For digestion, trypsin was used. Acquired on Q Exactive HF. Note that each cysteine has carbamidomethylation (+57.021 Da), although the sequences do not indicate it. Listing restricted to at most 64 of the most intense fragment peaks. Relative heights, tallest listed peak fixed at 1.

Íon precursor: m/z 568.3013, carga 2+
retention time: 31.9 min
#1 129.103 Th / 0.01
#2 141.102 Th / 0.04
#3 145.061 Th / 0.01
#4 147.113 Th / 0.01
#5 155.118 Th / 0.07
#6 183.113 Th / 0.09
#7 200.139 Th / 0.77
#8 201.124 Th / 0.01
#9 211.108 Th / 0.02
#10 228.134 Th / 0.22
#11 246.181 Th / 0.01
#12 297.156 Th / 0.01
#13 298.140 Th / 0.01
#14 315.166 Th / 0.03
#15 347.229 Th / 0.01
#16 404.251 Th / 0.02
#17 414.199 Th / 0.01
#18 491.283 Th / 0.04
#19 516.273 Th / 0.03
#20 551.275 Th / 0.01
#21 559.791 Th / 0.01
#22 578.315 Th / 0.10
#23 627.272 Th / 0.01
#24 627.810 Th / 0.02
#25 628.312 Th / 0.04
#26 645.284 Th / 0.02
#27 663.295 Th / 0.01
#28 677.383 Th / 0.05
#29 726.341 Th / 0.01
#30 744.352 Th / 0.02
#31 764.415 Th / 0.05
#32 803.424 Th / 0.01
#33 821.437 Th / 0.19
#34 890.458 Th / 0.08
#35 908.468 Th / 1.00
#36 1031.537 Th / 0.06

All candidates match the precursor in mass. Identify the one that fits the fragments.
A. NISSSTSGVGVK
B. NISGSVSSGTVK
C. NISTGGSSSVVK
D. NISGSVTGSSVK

Select B (NISGSVSSGTVK). Matched b and y ions stand at 6 for A, 12 for B, 6 for C and 9 for D.

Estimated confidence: high
Fragment annotation:
147.113,y1 +K
246.181,y2 +V
347.229,y3 +T
404.251,y4 +G
491.283,y5 +S
578.315,y6 +S
677.383,y7 +V
764.415,y8 +S
821.437,y9 +G
908.468,y10 +S
228.134,b2 +NI
315.166,b3 +S
129.103,y1-H2O
803.424,y9-H2O
890.458,y10-H2O
211.108,b2-NH3
297.156,b3-H2O
298.140,b3-NH3
200.139,a2
559.791,precursor-NH3²⁺
145.061,SG internal
183.113,IS-H2O internal
201.124,IS internal